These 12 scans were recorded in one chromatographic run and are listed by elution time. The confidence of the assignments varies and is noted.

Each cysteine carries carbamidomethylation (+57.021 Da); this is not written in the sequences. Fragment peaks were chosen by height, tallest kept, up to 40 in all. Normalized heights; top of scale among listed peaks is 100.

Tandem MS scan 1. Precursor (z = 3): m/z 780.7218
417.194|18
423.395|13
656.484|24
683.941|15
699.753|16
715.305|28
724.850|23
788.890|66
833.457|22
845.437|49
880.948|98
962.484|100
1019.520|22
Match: SSELYALKGGNDGSQDQSSLKR (90%)
Fragment ions: {"962.484": "y18^2+", "880.948": "y17^2+", "788.890": "y15^2+", "845.437": "y16^2+", "724.850": "y14^2+", "833.457": "y7", "417.194": "b4"}

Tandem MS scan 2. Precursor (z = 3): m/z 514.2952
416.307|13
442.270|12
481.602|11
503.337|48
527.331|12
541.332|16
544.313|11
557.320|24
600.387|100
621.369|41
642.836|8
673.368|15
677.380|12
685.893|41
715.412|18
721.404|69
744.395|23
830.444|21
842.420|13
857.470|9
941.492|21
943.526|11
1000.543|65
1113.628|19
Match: VAEKLGLDDPSKLR (99%)
Fragment ions: {"600.387": "y5", "721.404": "y13^2+", "1000.543": "y9", "503.337": "y4", "621.369": "y11^2+", "685.893": "y12^2+", "557.320": "y10^2+", "941.492": "b9", "830.444": "y7", "1113.628": "y10", "715.412": "y6", "541.332": "b5", "416.307": "y3", "442.270": "internal AEKL", "677.380": "y12-17^2+", "943.526": "y8"}

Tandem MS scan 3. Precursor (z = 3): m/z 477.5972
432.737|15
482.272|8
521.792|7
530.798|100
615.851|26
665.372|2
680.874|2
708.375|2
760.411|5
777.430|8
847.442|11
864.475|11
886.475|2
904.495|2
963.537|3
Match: AEGIPVSPYSVRR (90%)
Fragment ions: {"530.798": "y9^2+", "615.851": "y11^2+", "432.737": "y7^2+", "864.475": "y7", "847.442": "y7-17", "482.272": "y8^2+", "777.430": "y6", "521.792": "y9-18^2+", "760.411": "y6-17", "963.537": "y8"}

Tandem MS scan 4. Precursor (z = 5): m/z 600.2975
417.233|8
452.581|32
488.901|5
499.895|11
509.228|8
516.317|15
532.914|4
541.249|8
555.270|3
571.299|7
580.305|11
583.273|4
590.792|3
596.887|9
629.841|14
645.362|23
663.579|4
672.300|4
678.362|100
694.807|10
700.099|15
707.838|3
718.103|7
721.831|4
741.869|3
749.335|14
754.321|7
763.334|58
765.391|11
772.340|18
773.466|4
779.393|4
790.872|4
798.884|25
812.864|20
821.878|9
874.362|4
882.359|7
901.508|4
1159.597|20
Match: EAFDAKDDAEKADHVPVEEQKEVIER (90%)
Fragment ions: {"678.362": "y11^2+", "763.334": "b14-18^2+", "452.581": "y11^3+", "645.362": "y5", "812.864": "b15-18^2+", "1159.597": "y9", "772.340": "b14^2+", "516.317": "y4", "629.841": "y10^2+", "580.305": "y9^2+", "694.807": "b13-18^2+", "596.887": "p-17^5+", "821.878": "b15^2+", "571.299": "y9-18^2+", "773.466": "y6", "901.508": "y7", "874.362": "b8-18", "779.393": "y20^3+", "583.273": "internal PVEEQ"}

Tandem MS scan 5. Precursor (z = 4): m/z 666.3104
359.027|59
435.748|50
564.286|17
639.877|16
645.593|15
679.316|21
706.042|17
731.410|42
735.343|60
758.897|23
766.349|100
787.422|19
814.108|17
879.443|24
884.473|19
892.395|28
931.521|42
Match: GLHSSSDRQEATAEADQLSDFQNR (60%); alternatively anything else (40%)
Fragment ions: {"766.349": "y6", "735.343": "b14^2+", "892.395": "b17^2+", "879.443": "y7", "679.316": "y5", "564.286": "y4"}

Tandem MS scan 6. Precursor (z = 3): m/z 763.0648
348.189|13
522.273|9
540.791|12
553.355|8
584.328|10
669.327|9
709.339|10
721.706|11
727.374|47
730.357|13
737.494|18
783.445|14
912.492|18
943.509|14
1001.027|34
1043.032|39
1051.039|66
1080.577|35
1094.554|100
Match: VSTDESDRLLKMEETLHKR (90%)
Fragment ions: {"1094.554": "y18^2+", "1051.039": "y17^2+", "912.492": "y7", "783.445": "y6", "522.273": "y8^2+", "553.355": "y4"}

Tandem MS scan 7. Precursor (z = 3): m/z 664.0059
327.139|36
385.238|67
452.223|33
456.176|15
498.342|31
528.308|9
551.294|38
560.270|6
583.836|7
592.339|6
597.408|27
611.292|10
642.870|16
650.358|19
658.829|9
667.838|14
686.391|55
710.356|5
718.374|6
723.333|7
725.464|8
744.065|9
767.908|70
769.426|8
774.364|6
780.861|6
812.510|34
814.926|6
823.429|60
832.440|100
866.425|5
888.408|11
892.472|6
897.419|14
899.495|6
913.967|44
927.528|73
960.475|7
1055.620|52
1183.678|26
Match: YYEYSTQKDSQVIPIR (99%)
Fragment ions: {"832.440": "y14^2+", "927.528": "y8", "767.908": "y13^2+", "823.429": "y14-18^2+", "686.391": "y12^2+", "1055.620": "y9", "913.967": "y15^2+", "327.139": "b2", "812.510": "y7", "498.342": "y4", "597.408": "y5", "1183.678": "y10", "642.870": "y11^2+", "456.176": "b3", "528.308": "y9^2+", "725.464": "y6", "583.836": "y10-17^2+", "592.339": "y10^2+"}

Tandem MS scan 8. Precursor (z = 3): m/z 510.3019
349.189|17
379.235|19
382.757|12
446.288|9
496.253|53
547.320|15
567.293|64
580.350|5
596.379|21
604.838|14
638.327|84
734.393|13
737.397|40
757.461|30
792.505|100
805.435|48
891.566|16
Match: IGIKPSPVVAAFSSR (90%)
Fragment ions: {"792.505": "b8", "638.327": "y6", "567.293": "y5", "496.253": "y4", "737.397": "y7", "596.379": "b6", "349.189": "y3", "891.566": "b9", "446.288": "b9^2+"}

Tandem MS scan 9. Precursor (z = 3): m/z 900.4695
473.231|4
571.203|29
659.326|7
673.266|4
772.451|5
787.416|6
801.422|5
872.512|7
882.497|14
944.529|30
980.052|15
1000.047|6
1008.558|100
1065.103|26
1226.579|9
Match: (-17.03)-QESNEIGAGSLSLASATGSSDRLPLKK (60%); alternatively anything else (40%)
Fragment ions: {"1008.558": "y21^2+", "944.529": "y19^2+", "571.203": "b5", "1065.103": "y22^2+", "980.052": "y20^2+", "872.512": "y17^2+", "1000.047": "y21-17^2+", "772.451": "y15^2+"}

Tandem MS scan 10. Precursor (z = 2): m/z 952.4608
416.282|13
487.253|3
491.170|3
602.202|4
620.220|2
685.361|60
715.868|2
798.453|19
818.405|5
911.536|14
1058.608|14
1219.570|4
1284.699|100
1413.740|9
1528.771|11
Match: NSSSDEPEFLLPGDGIAR (90%)
Fragment ions: {"1284.699": "y12", "685.361": "y7", "798.453": "y8", "1058.608": "y10", "911.536": "y9", "1528.771": "y14", "1413.740": "y13", "1219.570": "b11", "602.202": "b6-18", "491.170": "b5", "620.220": "b6"}

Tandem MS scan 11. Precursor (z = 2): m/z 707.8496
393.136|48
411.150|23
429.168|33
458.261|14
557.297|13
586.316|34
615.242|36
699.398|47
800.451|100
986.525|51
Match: (-17.03)-QSTEWTIQVDPK (90%)
Fragment ions: {"800.451": "y7", "986.525": "y8", "699.398": "y6", "615.242": "b5", "586.316": "y5", "429.168": "b4", "411.150": "b4-18", "458.261": "y4"}

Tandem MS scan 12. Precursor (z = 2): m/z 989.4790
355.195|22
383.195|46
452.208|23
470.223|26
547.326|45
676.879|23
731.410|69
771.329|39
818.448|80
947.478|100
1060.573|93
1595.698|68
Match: (-17.03)-QSLASEDGFIESPSPVGFK (90%)
Fragment ions: {"947.478": "y9", "1060.573": "y10", "818.448": "y8", "731.410": "y7", "383.195": "b4", "547.326": "y5", "771.329": "b8", "470.223": "b5", "452.208": "b5-18"}

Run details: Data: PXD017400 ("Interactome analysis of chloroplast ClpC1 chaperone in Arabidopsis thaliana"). Origin (species): Arabidopsis thaliana. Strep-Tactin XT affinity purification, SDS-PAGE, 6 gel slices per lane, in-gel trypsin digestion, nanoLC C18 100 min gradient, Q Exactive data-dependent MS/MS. Experimental condition: material: rosette leaf, StrepTactin affinity eluate. Proteolytic enzyme: trypsin. Source instrument: Q Exactive.